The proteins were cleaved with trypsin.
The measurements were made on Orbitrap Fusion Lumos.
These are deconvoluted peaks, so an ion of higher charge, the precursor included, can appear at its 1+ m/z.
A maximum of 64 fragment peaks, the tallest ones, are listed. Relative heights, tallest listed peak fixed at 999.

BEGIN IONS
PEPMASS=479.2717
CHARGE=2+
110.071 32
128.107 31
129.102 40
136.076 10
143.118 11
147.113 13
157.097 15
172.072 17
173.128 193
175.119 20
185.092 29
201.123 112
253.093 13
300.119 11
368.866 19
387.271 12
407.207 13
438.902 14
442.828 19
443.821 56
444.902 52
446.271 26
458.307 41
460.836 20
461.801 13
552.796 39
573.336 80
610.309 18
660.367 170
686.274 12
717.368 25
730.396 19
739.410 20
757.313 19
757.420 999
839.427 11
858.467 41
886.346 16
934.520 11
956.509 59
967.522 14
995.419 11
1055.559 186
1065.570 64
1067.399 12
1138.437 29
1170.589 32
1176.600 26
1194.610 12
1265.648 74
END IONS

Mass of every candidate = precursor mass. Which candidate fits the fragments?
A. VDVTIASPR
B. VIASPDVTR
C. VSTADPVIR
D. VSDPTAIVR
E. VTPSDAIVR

Best fit: E
Match counts for b and y ions: 2 for A, 2 for B, 3 for C, 4 for D and 8 for E.

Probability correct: 0.99
Assigned peaks:
757.42 → y7
173.13 → a2
660.37 → y6
201.12 → b2
573.34 → y5
458.31 → y4
858.47 → y8
185.09 → int(PS)
175.12 → y1
739.41 → y7-H2O
157.10 → int(PS-CO)
387.27 → y3
300.12 → int(PSD)